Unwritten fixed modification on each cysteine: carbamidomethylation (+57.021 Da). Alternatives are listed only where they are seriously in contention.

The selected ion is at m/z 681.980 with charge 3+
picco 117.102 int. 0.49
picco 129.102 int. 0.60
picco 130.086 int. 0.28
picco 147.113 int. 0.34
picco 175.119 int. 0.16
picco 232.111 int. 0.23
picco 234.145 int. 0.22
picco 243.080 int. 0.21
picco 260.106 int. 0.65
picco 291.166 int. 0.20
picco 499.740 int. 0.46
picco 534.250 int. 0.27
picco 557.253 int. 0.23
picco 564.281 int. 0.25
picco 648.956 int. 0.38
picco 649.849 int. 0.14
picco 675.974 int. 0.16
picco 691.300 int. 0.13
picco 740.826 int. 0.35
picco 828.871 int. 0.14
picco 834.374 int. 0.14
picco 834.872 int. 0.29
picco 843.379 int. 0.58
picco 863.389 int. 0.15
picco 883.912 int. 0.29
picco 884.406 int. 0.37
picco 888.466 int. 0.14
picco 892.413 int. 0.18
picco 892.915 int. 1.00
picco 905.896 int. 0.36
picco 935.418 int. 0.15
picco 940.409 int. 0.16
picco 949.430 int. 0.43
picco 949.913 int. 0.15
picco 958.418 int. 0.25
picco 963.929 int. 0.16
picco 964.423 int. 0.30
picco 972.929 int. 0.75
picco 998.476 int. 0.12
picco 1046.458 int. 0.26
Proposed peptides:
- VCVSAEREN[Deamidated]RYDCLGSK [99%]
Elemental formula: C82H134N26O31S2
Calculated monoisotopic mass: 2042.9150 Da
Intensity explained: 75%
Neutral mass: 2042.918 Da
Order not shown by the fragments: S4-E8, R10-D12, C13-L14
Identified fragments: [(147.113, "y1"), (234.145, "y2"), (291.166, "y3"), (564.281, "y5"), (998.476, "y8"), (499.740, "y8²⁺"), (557.253, "y9²⁺"), (843.379, "y14²⁺"), (892.915, "y15²⁺"), (972.929, "y16²⁺"), (648.956, "y16³⁺"), (260.106, "b2"), (1046.458, "b9"), (740.826, "b12²⁺"), (905.896, "b15²⁺"), (129.102, "y1-H2O"), (130.086, "y1-NH3"), (834.374, "y14-H2O²⁺"), (834.872, "y14-NH3²⁺"), (883.912, "y15-H2O²⁺"), (884.406, "y15-NH3²⁺"), (963.929, "y16-H2O²⁺"), (964.423, "y16-NH3²⁺"), (940.409, "b16-H2O²⁺"), (232.111, "a2"), (675.974, "parent-H2O³⁺")]

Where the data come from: The sample analysed here came from Homo sapiens. Conditions of this sample: material: ejaculated spermatozoa. Peptides were produced with trypsin as the protease. The technique used to fragment the peptides was HCD.